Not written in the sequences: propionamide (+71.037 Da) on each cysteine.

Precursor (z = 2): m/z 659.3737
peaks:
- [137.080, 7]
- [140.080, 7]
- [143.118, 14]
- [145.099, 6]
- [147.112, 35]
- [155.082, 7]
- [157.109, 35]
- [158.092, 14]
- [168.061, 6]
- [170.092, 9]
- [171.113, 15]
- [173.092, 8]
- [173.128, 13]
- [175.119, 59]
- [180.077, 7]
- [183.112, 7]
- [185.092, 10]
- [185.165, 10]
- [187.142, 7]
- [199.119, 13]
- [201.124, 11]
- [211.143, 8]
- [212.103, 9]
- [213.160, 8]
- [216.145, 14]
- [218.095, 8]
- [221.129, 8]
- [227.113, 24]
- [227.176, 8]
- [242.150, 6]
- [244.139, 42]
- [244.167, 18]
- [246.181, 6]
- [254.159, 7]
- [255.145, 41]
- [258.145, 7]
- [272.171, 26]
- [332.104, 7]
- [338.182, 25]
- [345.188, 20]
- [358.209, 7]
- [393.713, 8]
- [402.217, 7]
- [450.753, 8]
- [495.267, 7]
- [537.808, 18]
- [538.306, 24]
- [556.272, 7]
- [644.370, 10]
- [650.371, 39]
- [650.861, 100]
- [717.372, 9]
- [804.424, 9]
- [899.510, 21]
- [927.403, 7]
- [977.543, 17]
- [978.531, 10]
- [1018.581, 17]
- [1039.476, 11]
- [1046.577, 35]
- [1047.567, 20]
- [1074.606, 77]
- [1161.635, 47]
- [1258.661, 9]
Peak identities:
650.861 precursor-NH3++
1074.606 y(10)
175.119 y(1)
1161.635 y(11)
244.139 b(2)
255.145 y(2)-NH3
650.371 precursor-H2O++
1046.577 b(10)
157.109 y(1)-H2O
272.171 y(2)
227.113 b(2)-NH3
899.510 b(9)
345.188 b(7)++
537.808 y(10)++
977.543 y(9)
1018.581 a(10)
216.145 a(2)
158.092 y(1)-NH3
185.092 int. SP
393.713 b(8)++
211.143 int. PL
358.209 int. PLF
155.082 int. PG
495.267 b(5)
254.159 y(2)-H2O
402.217 y(3)-NH3
ID: RSPPGPPPLFPR (high)
Theoretical neutral mass: 1316.7353 Da
Precursor mass error: -1.9 ppm
Share of listed intensity explained: 63%
Backbone bonds with an ion: 9 of 11
Precursor neutral mass: 1316.733 Da
Order not fixed by the main ion series: P4-G5

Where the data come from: enzyme=trypsin. Instrument: Orbitrap Exploris 240, HCD.